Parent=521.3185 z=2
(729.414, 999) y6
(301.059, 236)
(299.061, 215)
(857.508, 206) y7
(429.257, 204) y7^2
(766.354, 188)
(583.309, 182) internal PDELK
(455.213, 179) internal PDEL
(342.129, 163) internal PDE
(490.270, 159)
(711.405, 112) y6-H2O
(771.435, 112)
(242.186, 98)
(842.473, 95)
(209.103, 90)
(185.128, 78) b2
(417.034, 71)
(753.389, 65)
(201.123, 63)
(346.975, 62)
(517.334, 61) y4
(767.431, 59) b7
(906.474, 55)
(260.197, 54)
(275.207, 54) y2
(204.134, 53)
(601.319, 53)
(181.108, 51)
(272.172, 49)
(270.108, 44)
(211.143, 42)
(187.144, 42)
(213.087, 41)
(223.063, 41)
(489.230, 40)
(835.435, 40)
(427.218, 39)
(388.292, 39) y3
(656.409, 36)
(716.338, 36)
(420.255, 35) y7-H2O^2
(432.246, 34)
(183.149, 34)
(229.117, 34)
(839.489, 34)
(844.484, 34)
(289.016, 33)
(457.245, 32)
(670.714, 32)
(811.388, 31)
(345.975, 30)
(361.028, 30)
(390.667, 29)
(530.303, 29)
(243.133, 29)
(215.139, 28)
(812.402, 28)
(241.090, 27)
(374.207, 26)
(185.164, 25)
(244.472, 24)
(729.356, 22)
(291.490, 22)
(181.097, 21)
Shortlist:
#1 ALKPDELKK (99%)
Explained intensity: 45%
Source protein: DsrK protein (dsrK, Q8KAC0)
Location: 6-14
Species: Chlorobaculum tepidum
Neutral mass: 1040.622 Da
Specificity: one end was not made by the enzyme
Stretches of unproven order: A1-L2, P4-D5

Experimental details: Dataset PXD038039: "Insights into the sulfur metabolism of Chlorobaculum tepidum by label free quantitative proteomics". Sample origin: Chlorobaculum tepidum TLS. Conditions of this sample: material: whole cell lysate; time: 40 hours post incubation. Protease used: trypsin. MS/MS fragmentation: HCD.